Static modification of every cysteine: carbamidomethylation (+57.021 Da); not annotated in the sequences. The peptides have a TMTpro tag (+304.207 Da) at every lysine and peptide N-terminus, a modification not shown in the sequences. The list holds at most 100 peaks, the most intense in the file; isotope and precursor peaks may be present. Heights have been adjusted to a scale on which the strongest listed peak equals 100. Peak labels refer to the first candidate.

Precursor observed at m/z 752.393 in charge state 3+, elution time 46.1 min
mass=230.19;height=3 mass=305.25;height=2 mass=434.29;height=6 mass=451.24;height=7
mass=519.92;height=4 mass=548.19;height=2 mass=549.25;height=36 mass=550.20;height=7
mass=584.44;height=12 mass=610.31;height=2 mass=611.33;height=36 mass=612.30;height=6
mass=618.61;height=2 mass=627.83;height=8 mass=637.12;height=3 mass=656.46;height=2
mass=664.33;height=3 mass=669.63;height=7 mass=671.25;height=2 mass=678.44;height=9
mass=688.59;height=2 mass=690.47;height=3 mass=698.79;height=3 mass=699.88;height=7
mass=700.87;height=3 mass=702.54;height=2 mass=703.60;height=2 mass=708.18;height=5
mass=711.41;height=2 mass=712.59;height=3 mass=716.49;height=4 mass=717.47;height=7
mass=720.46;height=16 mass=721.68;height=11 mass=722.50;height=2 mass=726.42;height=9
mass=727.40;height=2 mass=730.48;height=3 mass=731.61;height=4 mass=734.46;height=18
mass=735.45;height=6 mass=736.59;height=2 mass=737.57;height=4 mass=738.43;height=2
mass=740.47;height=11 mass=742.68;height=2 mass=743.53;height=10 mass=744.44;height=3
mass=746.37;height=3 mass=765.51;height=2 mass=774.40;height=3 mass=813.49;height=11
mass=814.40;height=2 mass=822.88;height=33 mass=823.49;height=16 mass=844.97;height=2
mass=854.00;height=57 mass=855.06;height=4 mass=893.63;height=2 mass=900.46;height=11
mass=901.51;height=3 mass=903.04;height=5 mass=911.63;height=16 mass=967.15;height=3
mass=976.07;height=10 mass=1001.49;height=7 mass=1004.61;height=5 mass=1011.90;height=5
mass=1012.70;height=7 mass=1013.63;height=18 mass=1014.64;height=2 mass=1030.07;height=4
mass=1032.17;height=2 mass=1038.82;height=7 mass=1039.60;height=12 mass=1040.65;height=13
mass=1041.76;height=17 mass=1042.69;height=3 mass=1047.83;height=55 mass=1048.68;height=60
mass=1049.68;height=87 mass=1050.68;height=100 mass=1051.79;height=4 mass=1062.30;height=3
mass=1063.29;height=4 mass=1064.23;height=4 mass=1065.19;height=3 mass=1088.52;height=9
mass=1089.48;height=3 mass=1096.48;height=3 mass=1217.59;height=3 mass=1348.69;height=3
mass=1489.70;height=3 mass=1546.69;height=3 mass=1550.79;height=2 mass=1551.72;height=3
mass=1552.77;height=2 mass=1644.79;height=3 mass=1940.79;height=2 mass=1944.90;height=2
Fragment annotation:
y(1)	451.24
b(4)²⁺	519.92
b(2)	549.25
b(2) M+1	550.20
b(5)²⁺	584.44
y(2)	611.33
y(2) M+1	612.30
b(6)²⁺	627.83
b(7)²⁺	678.44
y(3)	726.42
y(3) M+1	727.40
b(9)²⁺	765.51
y(4)	813.49
y(4) M+1	814.40
b(10)²⁺	822.88
y(10)-H2O²⁺	844.97
y(10)²⁺	854.00
y(5)	900.46
y(5) M+1	901.51
y(11)²⁺	911.63
y(6)	1001.49
y(7)	1088.52
y(7) M+1	1089.48
y(8)	1217.59
b(10)	1644.79
Peptide call: EDGKESTSSDCK, probability 99%
Modified residues: only the fixed ones
Molecular formula: C74[13C]21H158N18[15N]6O35S
Share of listed intensity explained: 31%
Backbone bonds with an ion: 10 of 11
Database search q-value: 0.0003
Source protein: Zinc finger protein 609 (ZNF609, O15014)
Residues: 1181-1192
Species: Homo sapiens
Residues whose order the peaks leave open: G3-K4

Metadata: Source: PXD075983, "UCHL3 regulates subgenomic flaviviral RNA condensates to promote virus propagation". The sample originates from Homo sapiens. Experimental condition: strain: HEK293; material: streptavidin pulldown of cell lysate; extract: biotinylated proteins (BASU proximity labelling, streptavidin enrichment); mixed conditions: ZIKV sfRNA-BoxB or control RNA motif, Zika virus or mock infection. The digesting enzyme was trypsin. Fragmentation by CID; spectra measured on Q Exactive HF. Expect fragment mass errors of up to 0.5 m/z.